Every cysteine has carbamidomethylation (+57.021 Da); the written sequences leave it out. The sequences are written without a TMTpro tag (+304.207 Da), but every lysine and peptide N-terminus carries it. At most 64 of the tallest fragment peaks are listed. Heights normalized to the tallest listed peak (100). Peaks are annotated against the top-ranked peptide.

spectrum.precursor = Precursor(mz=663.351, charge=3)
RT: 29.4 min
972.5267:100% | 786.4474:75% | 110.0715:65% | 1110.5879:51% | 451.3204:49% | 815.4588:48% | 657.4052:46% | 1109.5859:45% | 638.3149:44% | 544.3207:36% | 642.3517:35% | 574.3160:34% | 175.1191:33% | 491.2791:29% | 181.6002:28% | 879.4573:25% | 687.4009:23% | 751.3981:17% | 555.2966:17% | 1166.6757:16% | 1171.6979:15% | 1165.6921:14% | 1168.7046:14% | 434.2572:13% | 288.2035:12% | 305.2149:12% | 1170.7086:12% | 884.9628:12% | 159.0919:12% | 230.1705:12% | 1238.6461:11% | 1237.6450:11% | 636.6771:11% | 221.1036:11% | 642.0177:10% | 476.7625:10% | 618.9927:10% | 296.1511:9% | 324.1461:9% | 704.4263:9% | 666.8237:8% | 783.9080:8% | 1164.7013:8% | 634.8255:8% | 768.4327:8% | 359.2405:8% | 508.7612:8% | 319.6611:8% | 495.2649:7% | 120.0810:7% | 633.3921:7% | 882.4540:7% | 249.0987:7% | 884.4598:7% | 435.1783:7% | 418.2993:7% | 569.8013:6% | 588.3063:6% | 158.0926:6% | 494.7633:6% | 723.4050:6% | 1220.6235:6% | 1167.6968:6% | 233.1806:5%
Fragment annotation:
175.12 → y1 +R
288.20 → y2 +L
359.24 → y3 +A
544.32 → y5 +GQ
657.41 → y6 +L
786.45 → y7 +E
972.53 → y8 +W
1109.59 → y9 +H
555.30 → y9++
1237.65 → y10 +Q
434.26 → b1 +E
491.28 → b2 +G
638.31 → b3 +M(ox)
751.40 → b4 +L
879.46 → b5 +Q
508.76 → b6++ +H
158.09 → y1-NH3
768.43 → y7-H2O
1220.62 → y10-NH3
574.32 → b3-CH4SO
687.40 → b4-CH4SO
815.46 → b5-CH4SO
723.41 → a4
642.02 → prec-CH4SO+++
296.15 → internal HW-CO
324.15 → internal HW
110.07 → H immonium
159.09 → W immonium
305.21 → whole tag
1110.59 → y9 13C
1238.65 → y10 13C
Peptide matches:
1. EGM(ox)LQHWELGQALR: 0.99
PTMs: oxidation on M3
Source protein: Lysosomal acid phosphatase (Acp2, P24638)
Taxon: Mus musculus
Precursor neutral mass: 1987.031 Da

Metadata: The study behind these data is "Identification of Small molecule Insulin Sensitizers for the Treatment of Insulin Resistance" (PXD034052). The sample originates from Mus musculus. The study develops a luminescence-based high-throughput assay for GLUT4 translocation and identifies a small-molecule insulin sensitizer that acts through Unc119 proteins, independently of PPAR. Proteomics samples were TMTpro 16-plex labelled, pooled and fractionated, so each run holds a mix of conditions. Sample conditions: multiplex: pooled TMTpro-16plex channels of mixed experimental conditions. The enzyme used for digestion was trypsin. The measurements used Orbitrap Eclipse as the mass spectrometer and HCD for fragmentation.